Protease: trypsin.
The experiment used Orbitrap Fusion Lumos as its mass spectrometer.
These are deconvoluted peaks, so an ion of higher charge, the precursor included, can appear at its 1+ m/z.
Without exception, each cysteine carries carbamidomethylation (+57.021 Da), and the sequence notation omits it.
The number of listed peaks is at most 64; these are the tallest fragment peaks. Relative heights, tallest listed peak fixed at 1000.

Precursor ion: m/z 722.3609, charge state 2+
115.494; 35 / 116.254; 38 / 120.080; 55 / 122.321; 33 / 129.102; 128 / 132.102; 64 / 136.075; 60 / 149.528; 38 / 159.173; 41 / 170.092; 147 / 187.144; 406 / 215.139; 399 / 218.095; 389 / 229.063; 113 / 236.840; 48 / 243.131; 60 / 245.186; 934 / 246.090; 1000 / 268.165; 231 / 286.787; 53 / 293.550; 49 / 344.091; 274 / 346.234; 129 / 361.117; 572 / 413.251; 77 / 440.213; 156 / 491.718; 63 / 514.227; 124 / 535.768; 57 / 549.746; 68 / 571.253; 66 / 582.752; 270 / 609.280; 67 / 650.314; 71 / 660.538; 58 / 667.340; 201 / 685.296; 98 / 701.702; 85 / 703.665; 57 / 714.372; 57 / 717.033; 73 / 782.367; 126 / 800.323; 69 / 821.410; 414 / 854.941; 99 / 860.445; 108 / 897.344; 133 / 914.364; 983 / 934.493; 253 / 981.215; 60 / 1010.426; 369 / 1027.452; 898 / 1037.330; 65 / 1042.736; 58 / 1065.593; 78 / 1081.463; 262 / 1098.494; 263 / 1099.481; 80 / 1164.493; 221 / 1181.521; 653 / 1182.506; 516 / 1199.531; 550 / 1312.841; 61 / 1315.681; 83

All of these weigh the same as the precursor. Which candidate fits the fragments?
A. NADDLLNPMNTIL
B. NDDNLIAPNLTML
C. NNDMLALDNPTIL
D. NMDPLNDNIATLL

Selected: D, NMDPLNDNIATLL. b and y ions that find a matching peak: 5 for A, 1 for B, 5 for C and 12 for D.

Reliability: 99%
Ions assigned: 246.090 = b2; 914.364 = b8; 245.186 = y2; 1027.452 = b9; 1181.521 = b11-H2O; 361.117 = b3; 1199.531 = b11; 1182.506 = b11-NH3; 187.144 = internal TL-CO; 215.139 = internal TL; 218.095 = a2; 1010.426 = b9-NH3; 344.091 = b3-NH3; 1098.494 = b10; 1081.463 = b10-NH3; 667.340 = internal PLNDNI; 440.213 = internal DPLN; 897.344 = b8-NH3; 346.234 = y3; 229.063 = b2-NH3; 685.296 = b6; 1065.593 = y10-H2O; 800.323 = b7; 571.253 = b5; 132.102 = y1